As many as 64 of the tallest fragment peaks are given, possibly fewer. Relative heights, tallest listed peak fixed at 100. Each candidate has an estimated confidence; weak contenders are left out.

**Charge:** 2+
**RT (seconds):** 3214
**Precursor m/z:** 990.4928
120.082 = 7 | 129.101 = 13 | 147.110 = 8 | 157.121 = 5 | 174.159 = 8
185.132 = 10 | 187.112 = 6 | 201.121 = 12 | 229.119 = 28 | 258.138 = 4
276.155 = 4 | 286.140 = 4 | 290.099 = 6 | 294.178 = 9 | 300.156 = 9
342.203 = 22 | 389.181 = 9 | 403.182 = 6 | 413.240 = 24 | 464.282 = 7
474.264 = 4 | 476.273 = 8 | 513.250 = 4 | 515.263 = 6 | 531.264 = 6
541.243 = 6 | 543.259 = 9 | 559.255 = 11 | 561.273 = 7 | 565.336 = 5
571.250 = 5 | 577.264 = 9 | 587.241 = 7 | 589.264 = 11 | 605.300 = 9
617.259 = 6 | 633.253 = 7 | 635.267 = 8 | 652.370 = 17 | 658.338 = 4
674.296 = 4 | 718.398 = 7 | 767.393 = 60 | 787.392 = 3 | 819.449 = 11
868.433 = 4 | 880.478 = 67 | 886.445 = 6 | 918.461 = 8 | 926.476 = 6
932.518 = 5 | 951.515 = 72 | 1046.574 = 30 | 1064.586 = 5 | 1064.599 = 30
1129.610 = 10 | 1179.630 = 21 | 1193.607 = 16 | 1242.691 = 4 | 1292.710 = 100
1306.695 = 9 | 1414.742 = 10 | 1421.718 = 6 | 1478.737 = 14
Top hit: VSSDLGDLM[Oxidation]GGLTIESLEK
Match probability: 0.90
Other candidates: n/a
Mods: oxidation on M9; Chemical formula: C83H142N20O33S; Calculated monoisotopic mass: 1978.9769 Da; Mass error: -2.9 ppm; Intensity explained: 19%; Cleavages seen: 11 of 18; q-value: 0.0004; Observed mass: 1978.971 Da
Annotated peaks: y10 at 1046.57; y11 at 1193.61; y14 at 1478.74; y1-H2O at 129.10; y7 at 819.45; y11-CH4SO at 1129.61; y14-CH4SO at 1414.74; y12 at 1306.70; y4 at 476.27; y1 at 147.11; y6 at 718.40; y13 at 1421.72; y8 at 932.52; b7 at 674.30; y12-CH4SO at 1242.69; y2 at 276.16; b8 at 787.39

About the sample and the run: Digestion protease: trypsin.